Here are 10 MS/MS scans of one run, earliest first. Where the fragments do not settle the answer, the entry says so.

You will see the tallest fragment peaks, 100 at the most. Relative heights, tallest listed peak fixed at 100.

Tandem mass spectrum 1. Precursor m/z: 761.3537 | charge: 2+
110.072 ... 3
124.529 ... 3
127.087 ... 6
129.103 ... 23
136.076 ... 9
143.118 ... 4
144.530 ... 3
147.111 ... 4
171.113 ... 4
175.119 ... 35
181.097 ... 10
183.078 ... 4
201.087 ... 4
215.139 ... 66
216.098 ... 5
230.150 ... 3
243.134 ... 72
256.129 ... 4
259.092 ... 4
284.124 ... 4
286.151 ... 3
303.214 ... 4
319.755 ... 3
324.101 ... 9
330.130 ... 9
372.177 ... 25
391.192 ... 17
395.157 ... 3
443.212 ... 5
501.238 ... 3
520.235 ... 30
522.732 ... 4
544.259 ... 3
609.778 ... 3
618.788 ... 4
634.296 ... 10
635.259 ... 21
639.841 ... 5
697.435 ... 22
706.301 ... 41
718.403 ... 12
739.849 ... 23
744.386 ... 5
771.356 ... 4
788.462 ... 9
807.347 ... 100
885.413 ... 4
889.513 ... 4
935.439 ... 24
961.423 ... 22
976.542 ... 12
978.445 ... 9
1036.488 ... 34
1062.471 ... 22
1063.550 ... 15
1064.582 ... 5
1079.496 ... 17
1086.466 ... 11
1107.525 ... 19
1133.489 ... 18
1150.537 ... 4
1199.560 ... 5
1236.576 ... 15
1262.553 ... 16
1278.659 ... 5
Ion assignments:
ion	m/z
y1+	175.119
y3+	391.192
y4+	520.235
y5+	635.259
y6+	706.301
y7+	807.347
y8+	978.445
y9+	1079.496
y10+	1150.537
b2+	243.134
b3+	372.177
b4+	443.212
b5+	544.259
b11++	609.778
y2-H2O+	286.151
y8-NH3+	961.423
y9-NH3+	1062.471
y11-NH3+	1262.553
a2+	215.139
int. EA	201.087
int. EE	259.092
int. EEA	330.130
Likeliest peptide: LEEATK(+43.01)TADESER - strong, 90%

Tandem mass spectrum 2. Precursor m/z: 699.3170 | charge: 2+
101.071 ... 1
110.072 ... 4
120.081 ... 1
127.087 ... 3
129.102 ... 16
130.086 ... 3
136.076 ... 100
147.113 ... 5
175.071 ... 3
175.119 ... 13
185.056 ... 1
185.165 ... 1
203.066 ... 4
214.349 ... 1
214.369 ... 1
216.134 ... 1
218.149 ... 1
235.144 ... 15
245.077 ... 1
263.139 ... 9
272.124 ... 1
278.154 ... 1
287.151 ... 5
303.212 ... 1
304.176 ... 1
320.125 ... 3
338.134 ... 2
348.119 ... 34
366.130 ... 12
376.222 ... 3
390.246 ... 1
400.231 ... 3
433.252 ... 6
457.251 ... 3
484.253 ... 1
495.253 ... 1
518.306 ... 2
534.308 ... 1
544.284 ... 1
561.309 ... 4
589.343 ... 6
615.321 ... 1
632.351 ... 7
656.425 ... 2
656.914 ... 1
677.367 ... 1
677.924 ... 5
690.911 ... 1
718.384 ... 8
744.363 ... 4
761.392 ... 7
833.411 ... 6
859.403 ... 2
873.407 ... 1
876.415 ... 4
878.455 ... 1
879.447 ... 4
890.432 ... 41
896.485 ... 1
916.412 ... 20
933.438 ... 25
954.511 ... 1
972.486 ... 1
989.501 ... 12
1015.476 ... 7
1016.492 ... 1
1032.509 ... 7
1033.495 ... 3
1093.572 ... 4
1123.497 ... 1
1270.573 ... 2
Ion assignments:
ion	m/z
y1+	175.119
y2+	303.212
y3+	390.246
y4+	518.306
y5+	589.343
y6+	761.392
y7+	876.415
y8+	933.438
y9+	1032.509
b2+	203.066
b3+	366.130
y6-NH3+	744.363
y7-NH3+	859.403
y8-NH3+	916.412
y9-NH3+	1015.476
b2-H2O+	185.056
b3-H2O+	348.119
a2+	175.071
a3+	338.134
int. SK	216.134
int. YV-CO	235.144
int. YV	263.139
int. VGD	272.124
Q immonium	101.071
Y immonium	136.076
Likeliest peptide: DSYVGDD(+57.02)AQSKR - moderate, 75%; or another sequence or form - very weak, 25%

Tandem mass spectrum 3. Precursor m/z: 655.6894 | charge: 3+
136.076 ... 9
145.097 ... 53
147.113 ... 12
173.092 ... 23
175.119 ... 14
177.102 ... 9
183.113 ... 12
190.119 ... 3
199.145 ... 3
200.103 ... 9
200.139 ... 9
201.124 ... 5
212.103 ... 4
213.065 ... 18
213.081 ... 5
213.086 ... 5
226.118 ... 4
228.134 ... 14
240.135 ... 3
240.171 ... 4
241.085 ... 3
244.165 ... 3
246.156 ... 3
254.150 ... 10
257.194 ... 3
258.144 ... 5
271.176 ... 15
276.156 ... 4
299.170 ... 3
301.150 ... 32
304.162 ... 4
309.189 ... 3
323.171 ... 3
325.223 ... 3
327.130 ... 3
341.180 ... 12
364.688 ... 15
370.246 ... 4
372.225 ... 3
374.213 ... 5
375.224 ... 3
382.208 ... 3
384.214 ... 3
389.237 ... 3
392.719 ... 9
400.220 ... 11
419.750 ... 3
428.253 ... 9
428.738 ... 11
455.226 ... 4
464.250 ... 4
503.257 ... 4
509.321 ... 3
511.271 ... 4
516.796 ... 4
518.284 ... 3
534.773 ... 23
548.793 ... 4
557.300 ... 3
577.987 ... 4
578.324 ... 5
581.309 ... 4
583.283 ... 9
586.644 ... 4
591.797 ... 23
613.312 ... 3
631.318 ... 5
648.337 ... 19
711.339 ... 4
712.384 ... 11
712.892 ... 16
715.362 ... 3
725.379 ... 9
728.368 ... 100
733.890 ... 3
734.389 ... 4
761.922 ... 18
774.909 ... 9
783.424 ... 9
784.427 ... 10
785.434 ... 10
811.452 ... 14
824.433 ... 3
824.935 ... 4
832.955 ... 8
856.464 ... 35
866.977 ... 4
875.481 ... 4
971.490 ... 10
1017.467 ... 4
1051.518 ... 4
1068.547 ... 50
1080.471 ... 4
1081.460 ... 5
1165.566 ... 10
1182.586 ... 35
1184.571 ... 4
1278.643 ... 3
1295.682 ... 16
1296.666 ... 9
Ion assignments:
ion	m/z
y1+	175.119
y2+	246.156
y3+	374.213
y4+	503.257
y5+	631.318
y6+	728.368
y6++	364.688
y7+	856.464
y7++	428.738
y8+	971.490
y9+	1068.547
y9++	534.773
y10+	1182.586
y10++	591.797
y11+	1295.682
y11++	648.337
y12++	733.890
y13++	783.424
y14++	832.955
b2+	173.092
b3+	301.150
b4+	400.220
y5-H2O+	613.312
y6-NH3+	711.339
y9-NH3+	1051.518
y10-NH3+	1165.566
y10-NH3++	583.283
y11-NH3+	1278.643
y12-NH3++	725.379
y13-NH3++	774.909
b4-H2O+	382.208
a2+	145.097
a4+	372.225
int. VV	199.145
int. AQ	200.103
int. QV-CO	200.139
int. NP	212.103
int. PD	213.086
int. PQ	226.118
int. QV	228.134
int. VK(+43.01)	271.176
int. AQV	299.170
int. NPD	327.130
int. PDK	341.180
int. VVK(+43.01)	370.246
int. NPDK	455.226
y12++ isotope	734.389
Likeliest peptide: TAQVVK(+43.01)INPDKPQEQAR - strong, 90%

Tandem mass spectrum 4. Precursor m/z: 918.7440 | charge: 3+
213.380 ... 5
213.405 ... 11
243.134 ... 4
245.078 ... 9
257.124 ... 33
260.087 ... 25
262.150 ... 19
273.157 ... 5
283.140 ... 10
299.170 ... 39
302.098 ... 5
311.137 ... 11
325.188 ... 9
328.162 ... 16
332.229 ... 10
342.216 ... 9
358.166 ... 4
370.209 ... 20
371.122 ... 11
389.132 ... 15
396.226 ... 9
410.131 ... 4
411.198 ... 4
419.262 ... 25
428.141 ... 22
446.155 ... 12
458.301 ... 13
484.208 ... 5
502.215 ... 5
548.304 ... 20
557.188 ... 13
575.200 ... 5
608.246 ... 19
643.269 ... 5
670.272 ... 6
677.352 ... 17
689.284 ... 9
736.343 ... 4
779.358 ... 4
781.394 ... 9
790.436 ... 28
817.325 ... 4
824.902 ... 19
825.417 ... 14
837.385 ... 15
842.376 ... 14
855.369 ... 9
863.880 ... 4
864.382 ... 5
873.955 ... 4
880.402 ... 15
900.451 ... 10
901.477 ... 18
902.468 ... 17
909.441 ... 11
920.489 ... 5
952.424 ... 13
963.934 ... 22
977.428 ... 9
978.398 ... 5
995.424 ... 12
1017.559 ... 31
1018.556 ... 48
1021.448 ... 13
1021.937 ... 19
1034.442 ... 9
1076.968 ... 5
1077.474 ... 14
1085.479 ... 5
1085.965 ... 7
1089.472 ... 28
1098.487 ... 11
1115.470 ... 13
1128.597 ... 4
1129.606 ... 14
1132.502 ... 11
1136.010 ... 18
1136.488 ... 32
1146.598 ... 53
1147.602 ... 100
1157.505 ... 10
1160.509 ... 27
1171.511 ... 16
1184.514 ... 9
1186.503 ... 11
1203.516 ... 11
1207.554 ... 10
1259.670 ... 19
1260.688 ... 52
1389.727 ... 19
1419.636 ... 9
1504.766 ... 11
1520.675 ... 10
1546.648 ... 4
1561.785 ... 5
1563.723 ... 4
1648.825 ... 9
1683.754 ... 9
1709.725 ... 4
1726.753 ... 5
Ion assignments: none
Likeliest peptide: not identified

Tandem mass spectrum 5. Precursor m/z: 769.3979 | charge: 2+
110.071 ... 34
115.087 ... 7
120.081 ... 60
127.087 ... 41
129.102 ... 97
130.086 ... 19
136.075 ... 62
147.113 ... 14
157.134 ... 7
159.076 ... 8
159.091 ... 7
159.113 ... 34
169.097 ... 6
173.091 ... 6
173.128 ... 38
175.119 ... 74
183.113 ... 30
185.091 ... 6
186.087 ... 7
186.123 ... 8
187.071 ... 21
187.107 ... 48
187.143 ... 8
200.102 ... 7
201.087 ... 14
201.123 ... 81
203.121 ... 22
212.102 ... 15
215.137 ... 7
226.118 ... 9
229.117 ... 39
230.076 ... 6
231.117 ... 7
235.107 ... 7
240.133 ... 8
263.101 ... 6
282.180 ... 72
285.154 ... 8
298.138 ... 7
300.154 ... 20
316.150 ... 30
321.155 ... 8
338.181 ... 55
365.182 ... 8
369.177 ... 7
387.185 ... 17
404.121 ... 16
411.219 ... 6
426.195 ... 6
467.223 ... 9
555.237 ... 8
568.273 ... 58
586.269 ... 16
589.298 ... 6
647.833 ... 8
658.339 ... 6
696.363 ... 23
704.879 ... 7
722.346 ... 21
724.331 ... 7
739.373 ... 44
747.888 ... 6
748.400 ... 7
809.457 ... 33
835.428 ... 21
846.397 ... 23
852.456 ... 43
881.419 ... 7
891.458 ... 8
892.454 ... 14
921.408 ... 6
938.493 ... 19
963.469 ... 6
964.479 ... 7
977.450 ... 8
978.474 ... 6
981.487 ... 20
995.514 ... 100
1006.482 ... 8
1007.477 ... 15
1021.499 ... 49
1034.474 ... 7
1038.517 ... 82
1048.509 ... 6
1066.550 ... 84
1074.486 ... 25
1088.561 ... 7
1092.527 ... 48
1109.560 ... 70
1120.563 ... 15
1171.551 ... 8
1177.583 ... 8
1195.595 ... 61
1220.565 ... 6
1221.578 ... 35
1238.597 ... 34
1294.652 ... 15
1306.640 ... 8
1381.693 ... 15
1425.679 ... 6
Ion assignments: none
Likeliest peptide: not identified

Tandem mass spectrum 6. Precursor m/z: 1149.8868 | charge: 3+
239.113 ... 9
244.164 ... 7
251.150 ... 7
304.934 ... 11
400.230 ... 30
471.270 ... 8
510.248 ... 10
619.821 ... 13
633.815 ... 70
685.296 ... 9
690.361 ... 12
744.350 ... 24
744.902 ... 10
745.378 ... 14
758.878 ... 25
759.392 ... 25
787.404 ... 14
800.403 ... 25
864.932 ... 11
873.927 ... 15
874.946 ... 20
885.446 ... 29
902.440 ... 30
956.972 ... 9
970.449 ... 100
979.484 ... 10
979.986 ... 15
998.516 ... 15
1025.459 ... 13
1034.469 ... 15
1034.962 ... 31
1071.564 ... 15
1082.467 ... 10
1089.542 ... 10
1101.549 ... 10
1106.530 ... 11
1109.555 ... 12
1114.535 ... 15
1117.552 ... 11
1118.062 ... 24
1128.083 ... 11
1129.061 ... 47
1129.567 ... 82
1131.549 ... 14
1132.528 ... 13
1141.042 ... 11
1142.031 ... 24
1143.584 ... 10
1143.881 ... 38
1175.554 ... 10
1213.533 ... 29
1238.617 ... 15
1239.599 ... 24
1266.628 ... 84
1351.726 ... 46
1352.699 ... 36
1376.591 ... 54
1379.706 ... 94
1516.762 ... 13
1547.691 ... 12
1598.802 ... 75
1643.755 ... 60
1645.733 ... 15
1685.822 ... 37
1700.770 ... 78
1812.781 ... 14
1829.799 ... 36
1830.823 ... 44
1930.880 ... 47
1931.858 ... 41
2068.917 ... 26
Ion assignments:
ion	m/z
y4+	510.248
y6+	744.350
y8+	970.449
y10+	1213.533
y11+	1376.591
y14+	1643.755
y15+	1700.770
y16+	1829.799
y17+	1930.880
y18++	1034.469
b8+	885.446
b9+	998.516
b10+	1129.567
b11+	1266.628
b11++	633.815
b12+	1379.706
b12++	690.361
b13+	1516.762
b13++	758.878
b15++	873.927
b16++	902.440
b18++	979.484
b20++	1117.552
y9-NH3+	1082.467
y16-NH3+	1812.781
y18-H2O++	1025.459
b14-H2O++	800.403
b15-H2O++	864.932
precursor-NH3+++	1143.881
int. HT	239.113
int. HI	251.150
b18++ isotope	979.986
y18++ isotope	1034.962
b20++ isotope	1118.062
Likeliest peptide: SANIRDVELMHIHTEGPGLYNEPEYAGMFR at M+1 - very strong, 99%

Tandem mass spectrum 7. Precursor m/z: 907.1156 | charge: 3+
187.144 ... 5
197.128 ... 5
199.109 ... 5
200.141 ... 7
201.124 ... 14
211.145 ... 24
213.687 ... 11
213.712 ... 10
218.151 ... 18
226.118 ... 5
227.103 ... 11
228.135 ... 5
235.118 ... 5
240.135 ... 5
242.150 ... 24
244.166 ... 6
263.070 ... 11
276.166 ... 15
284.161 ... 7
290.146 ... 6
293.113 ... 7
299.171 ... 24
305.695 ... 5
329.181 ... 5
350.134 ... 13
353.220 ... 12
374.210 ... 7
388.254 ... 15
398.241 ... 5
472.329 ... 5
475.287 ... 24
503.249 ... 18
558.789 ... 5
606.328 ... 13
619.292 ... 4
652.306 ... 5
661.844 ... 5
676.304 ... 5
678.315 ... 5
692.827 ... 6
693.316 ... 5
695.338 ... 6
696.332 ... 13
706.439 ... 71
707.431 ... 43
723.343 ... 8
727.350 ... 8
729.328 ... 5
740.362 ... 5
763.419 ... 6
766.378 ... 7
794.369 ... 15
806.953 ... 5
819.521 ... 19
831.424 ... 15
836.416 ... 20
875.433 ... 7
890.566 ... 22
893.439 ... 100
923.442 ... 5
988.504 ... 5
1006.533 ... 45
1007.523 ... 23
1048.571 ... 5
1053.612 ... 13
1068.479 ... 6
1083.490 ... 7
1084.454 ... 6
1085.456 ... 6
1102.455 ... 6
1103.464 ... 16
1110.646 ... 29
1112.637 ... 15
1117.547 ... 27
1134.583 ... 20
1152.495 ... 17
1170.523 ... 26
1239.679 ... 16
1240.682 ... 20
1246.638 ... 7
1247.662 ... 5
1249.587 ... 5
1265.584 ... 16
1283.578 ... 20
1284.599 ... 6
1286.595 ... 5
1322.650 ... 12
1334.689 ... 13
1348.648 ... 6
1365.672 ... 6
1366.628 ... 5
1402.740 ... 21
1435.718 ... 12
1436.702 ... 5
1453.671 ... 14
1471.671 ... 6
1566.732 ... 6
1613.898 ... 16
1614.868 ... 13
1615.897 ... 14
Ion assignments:
ion	m/z
y2+	218.151
y4+	388.254
y5+	475.287
y6+	606.328
y8+	836.416
y9+	893.439
y10+	1006.533
y11+	1134.583
y12+	1247.662
y13+	1334.689
y14+	1435.718
b3+	299.171
b4+	398.241
b7+	763.419
b8+	923.442
b9+	1083.490
b10+	1170.523
b11+	1283.578
b12++	692.827
b13+	1471.671
b24++	1286.595
y2-H2O+	200.141
y2-NH3+	201.124
y9-H2O+	875.433
y10-H2O+	988.504
y11-NH3+	1117.547
y11-H2O++	558.789
y24-NH3++	1322.650
b10-H2O+	1152.495
b11-H2O+	1265.584
b12-H2O+	1366.628
b13-H2O+	1453.671
b14-H2O+	1566.732
int. QV	228.135
int. LQ	242.150
int. SLQ	329.181
Likeliest peptide: GLQVVEHC(+57.02)C(+57.02)SITSLQLGETMSGIAK at M+1 - very strong, 99%

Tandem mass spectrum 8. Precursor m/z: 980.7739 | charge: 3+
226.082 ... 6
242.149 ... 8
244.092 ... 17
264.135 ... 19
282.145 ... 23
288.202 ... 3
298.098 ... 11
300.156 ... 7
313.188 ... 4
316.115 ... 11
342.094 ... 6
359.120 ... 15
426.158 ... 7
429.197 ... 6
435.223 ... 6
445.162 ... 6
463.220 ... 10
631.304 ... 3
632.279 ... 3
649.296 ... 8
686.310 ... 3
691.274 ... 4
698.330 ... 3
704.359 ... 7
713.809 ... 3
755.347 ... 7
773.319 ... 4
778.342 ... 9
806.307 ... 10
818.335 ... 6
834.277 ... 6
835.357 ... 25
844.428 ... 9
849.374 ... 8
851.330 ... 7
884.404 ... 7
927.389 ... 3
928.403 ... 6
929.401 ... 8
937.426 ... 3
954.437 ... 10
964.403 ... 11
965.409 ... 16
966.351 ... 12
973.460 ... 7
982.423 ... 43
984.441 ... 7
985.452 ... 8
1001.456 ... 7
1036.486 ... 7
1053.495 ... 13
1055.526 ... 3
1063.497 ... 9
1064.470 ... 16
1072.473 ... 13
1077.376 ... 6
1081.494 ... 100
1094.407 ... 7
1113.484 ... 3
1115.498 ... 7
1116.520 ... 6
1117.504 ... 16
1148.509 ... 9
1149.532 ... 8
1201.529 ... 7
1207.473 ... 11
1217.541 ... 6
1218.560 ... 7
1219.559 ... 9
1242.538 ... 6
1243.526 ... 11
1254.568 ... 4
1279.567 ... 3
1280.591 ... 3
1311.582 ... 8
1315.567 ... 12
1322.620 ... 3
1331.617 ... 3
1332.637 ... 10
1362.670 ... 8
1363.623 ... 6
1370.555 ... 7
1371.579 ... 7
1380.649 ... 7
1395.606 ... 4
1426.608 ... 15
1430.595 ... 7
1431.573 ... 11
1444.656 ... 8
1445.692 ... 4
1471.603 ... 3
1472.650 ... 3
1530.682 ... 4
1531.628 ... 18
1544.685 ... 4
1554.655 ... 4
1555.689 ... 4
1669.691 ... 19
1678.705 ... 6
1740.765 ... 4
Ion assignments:
ion	m/z
y11+	1395.606
y15++	929.401
b5+	649.296
b6+	778.342
b7+	835.357
b8+	982.423
b9+	1081.494
b12+	1380.649
y18-NH3++	1072.473
y20-NH3++	1201.529
y22-NH3++	1315.567
b5-NH3+	632.279
b7-NH3+	818.335
b8-H2O+	964.403
b8-NH3+	965.409
b9-H2O+	1063.497
b9-NH3+	1064.470
b11-H2O++	631.304
b12-NH3+	1363.623
b15-NH3++	884.404
a8+	954.437
a9+	1053.495
int. PTT-H2O	282.145
int. PTT	300.156
int. EEG	316.115
int. DQD	359.120
int. QC(+57.02)H	426.158
int. C(+57.02)HF	445.162
int. PTTY	463.220
int. PTTYIQ	704.359
Likeliest peptide: KYNNEEGFVPTTYIQC(+57.02)HFYDQDAV at M+2 - strong, 90%

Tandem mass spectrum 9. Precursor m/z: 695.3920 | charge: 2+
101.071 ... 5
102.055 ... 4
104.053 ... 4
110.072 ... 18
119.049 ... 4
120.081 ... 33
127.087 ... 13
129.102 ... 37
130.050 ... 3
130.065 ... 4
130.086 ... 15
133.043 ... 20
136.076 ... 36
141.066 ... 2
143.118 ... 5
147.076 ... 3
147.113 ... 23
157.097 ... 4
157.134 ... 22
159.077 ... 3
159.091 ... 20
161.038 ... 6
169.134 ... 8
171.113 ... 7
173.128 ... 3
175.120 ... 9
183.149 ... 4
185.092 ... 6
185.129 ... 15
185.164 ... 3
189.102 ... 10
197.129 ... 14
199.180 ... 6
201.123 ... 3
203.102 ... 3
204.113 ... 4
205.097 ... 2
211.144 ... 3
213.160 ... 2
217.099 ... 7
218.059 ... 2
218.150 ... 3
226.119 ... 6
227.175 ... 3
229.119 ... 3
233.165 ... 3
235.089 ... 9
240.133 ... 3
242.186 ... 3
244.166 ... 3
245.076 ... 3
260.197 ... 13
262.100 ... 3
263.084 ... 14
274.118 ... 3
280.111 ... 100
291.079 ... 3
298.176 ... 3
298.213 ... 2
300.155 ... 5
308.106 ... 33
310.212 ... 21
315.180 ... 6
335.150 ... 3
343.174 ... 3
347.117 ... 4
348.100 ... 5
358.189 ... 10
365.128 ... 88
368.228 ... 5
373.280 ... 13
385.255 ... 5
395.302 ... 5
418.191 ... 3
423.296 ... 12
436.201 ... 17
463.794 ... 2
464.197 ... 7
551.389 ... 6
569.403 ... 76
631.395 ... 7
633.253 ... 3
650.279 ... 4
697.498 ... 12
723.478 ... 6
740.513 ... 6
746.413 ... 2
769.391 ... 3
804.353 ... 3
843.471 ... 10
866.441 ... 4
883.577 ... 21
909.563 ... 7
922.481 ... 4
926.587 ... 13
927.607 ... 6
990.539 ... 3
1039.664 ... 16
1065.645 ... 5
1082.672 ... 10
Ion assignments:
ion	m/z
y1+	147.113
y2+	260.197
y3+	373.280
y5+	569.403
y7+	926.587
y7++	463.794
y9+	1082.672
b2+	308.106
b3+	365.128
b4+	464.197
b5+	650.279
y1-H2O+	129.102
y1-NH3+	130.086
y2-H2O+	242.186
y6-NH3+	723.478
y7-NH3+	909.563
y9-NH3+	1065.645
b3-H2O+	347.117
b6-NH3+	804.353
a1+	133.043
a2+	280.111
a4+	436.201
int. GV	157.097
int. PV-CO	169.134
int. VL-CO	185.164
int. PV	197.129
int. LL-CO	199.180
int. FG	205.097
int. VL	213.160
int. LL	227.175
int. PVL	310.212
int. GVW	343.174
int. WK(+43.01)	358.189
int. K(+43.01)PV	368.228
int. PVLL	423.296
F immonium	120.081
W immonium	159.091
Likeliest peptide: C(+57.02)FGVWK(+43.01)PVLLK - strong, 90%

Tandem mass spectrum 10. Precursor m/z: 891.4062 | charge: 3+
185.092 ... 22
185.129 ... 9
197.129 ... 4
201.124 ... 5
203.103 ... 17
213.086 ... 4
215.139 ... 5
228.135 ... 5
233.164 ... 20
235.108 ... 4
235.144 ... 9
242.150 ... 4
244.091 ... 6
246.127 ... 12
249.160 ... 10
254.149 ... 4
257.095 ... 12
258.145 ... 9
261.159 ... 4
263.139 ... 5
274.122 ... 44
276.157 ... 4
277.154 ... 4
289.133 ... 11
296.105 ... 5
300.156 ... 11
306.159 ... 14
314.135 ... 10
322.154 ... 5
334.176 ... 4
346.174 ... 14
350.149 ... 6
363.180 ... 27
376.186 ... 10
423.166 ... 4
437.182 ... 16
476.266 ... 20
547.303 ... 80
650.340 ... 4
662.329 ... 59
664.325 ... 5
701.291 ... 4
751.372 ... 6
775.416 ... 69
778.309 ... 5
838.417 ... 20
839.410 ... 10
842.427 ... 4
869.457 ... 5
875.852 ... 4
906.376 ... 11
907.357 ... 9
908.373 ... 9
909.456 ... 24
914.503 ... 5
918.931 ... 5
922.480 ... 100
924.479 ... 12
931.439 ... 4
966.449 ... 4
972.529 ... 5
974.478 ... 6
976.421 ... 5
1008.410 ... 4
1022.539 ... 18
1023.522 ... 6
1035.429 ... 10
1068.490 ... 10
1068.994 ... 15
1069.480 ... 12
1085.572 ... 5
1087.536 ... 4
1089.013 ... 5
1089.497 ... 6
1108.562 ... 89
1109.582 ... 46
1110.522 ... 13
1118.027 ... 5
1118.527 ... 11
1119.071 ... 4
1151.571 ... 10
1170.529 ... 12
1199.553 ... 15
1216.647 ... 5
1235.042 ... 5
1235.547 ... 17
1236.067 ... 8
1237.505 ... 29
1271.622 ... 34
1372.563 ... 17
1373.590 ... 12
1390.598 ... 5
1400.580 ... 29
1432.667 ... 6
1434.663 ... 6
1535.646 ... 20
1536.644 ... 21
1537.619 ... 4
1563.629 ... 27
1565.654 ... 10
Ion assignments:
ion	m/z
y2+	306.159
y3+	363.180
y4+	476.266
y5+	547.303
y6+	662.329
y7+	775.416
y8+	922.480
y9+	1108.562
y10+	1271.622
y17++	1089.013
y18++	1170.529
y19++	1235.042
b2+	203.103
b10+	1237.505
b11+	1400.580
b12+	1563.629
y2-NH3+	289.133
b2-H2O+	185.092
b3-H2O+	314.135
b8-H2O+	976.421
a12+	1535.646
int. AL	185.129
int. FL-CO	233.164
int. ALG	242.150
int. DQ	244.091
int. FL	261.159
int. LDA	300.156
int. YW-CO	322.154
int. YW	350.149
int. FLD	376.186
y19++ isotope	1235.547
a12+ isotope	1536.644
Likeliest peptide: TTEYNDRNDQYYWFLDALGMR at M+1 - very strong, 99%

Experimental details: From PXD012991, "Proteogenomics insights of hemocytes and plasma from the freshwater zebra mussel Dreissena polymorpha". The sample derives from Dreissena polymorpha. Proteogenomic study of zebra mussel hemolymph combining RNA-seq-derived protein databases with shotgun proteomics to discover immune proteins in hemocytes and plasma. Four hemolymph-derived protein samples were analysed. The protease used was trypsin. Data acquired on Q Exactive.